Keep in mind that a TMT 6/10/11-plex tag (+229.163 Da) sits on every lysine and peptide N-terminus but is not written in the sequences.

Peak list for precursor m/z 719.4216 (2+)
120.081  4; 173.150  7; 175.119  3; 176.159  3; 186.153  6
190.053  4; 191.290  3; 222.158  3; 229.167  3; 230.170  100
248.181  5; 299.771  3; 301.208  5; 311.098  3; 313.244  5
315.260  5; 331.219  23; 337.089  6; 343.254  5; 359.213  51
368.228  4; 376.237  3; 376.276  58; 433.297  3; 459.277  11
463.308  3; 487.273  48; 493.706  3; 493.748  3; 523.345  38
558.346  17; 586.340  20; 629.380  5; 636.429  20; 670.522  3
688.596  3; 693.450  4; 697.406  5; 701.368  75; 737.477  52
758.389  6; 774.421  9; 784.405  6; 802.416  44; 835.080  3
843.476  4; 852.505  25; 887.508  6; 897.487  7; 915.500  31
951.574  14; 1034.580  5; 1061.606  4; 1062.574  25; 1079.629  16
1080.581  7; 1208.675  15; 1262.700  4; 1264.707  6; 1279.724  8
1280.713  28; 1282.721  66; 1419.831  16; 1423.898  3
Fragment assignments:
imm(F) 120.081
tag ion 230.170
a1 331.219
b1 359.213
y1 376.276
a2 459.277
b2 487.273
y2 523.345
a3 558.346
b3 586.340
y3 636.429
b4 701.368
y4 737.477
a5 774.421
b5-H2O 784.405
b5 802.416
y5 852.505
a6 887.508
b6-H2O 897.487
b6 915.500
y6 951.574
a7 1034.580
b7 1062.574
y7 1079.629
Best hit: EQVDTLFK (0.99)
Modifications: only the fixed ones
Chemical formula: C60[13C]8H110N12[15N]2O19
Calculated mass: 1436.8281 Da
Mass error: +0.4 ppm
Cleavages seen: 7 of 7
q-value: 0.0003
Protein match: CCAAT/enhancer-binding protein zeta (CEBPZ, A0A8C0Z613)
Residues: 506-513
Protein's organism: Canis lupus

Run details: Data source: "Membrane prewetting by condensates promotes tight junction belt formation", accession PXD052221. In terms of species, the sample is from Canis lupus familiaris. Experimental condition: strain: MDCK-II. Cleaved with trypsin. The experiment used Orbitrap Fusion Lumos as its mass spectrometer.